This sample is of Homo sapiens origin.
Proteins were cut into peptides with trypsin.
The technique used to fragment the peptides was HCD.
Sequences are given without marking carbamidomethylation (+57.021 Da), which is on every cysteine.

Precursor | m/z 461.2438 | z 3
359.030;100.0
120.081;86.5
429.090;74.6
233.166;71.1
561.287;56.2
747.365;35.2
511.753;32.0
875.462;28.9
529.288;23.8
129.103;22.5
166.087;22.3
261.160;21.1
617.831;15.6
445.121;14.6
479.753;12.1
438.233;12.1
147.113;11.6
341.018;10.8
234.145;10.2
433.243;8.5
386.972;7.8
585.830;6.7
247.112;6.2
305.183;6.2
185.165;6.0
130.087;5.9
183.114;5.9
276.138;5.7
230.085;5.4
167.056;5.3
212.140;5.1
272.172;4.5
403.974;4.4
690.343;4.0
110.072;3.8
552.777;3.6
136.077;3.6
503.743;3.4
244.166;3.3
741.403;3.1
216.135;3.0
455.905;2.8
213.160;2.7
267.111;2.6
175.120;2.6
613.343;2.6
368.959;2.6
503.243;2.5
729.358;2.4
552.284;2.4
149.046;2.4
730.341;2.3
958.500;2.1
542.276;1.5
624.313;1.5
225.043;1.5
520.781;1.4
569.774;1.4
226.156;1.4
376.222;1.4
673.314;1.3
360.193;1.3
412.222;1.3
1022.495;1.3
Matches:
1. FLVM[Oxidation]KGQEGAASK (99%)
Elemental formula: C60H100N16O19S; Calculated mass: 1380.7071 Da; Precursor error: +1.8 ppm; Matched intensity: 63%; Backbone bonds with an ion: 11 of 12; Species: Homo sapiens; Residues the ladder does not order: Q7-E8
Matched peaks: immonium F 120.081, a2 233.166, y11 2+ 561.287, y8 747.365, y10 2+ 511.753, y9 875.462, y11-CH4SO 2+ 529.288, y1-H2O 129.103, b2 261.160, y12 2+ 617.831, y10-CH4SO 2+ 479.753, y9 2+ 438.233, y1 147.113, y2 234.145, y5 433.243, y12-CH4SO 2+ 585.830, internal-VM[Oxidation] 247.112, y3 305.183, internal-LV-CO 185.165, y1-NH3 130.087, internal-M[Oxidation]K 276.138, y7 690.343, y11-NH3 2+ 552.777, y2-H2O 216.135, internal-LV 213.160, y10-NH3 2+ 503.243, y8-H2O 729.358, y11-H2O 2+ 552.284, y8-NH3 730.341, y10-CH4SO 958.500, y4 376.222, y7-NH3 673.314, internal-LVM[Oxidation] 360.193, y12 3+ 412.222, y10 1022.495